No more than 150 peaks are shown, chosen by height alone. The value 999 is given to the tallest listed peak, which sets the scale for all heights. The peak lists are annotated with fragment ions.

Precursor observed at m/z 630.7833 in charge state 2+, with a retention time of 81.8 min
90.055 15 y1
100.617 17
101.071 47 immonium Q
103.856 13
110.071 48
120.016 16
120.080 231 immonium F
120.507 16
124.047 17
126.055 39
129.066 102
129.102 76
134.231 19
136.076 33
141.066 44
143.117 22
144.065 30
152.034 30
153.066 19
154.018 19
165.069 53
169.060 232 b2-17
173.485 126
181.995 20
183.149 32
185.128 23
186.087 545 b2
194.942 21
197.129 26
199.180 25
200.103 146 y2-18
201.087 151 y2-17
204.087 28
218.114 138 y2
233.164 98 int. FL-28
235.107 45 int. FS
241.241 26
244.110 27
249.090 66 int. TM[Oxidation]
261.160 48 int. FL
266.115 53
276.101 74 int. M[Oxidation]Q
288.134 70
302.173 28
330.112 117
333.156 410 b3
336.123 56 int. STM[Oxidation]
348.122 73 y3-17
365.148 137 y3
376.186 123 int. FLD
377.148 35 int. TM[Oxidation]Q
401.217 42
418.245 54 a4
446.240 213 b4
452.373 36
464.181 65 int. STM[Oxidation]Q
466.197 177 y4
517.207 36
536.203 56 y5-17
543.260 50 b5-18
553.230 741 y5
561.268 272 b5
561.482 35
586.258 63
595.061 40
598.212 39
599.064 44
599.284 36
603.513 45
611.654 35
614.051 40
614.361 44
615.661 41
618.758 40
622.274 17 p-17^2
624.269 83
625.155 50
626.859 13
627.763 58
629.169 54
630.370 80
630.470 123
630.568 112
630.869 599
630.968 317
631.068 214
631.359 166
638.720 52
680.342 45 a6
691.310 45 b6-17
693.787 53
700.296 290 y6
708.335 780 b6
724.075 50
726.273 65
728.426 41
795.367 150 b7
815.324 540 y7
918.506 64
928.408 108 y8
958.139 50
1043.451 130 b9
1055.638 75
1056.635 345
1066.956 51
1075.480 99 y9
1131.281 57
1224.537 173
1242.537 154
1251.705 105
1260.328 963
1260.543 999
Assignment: GQFLDFSTM[Oxidation]QA
ID confidence: 99%
Other possibilities: none
Elemental formula: C55H81N13O19S | Monoisotopic mass: 1259.5492 Da | Explained intensity: 48% | Backbone bonds with an ion: 9 of 10 | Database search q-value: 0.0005 | Species: Homo sapiens | Neutral mass: 1259.552 Da | Residues whose order the peaks leave open: G1-Q2

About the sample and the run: The sample was obtained from Homo sapiens. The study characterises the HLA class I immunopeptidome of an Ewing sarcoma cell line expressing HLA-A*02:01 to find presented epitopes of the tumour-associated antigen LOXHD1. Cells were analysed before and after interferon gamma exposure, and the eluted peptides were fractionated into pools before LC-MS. Experimental condition: run type: fraction series; strain: SK-N-MC expressing HLA-A*02:01; material: cells; health: Ewing sarcoma; treatment: untreated; extract: HLA class I peptides (bb7.2 immunoprecipitation); fraction: 8. Sample preparation did not include digestion with a protease. Spectrometer: Orbitrap Fusion.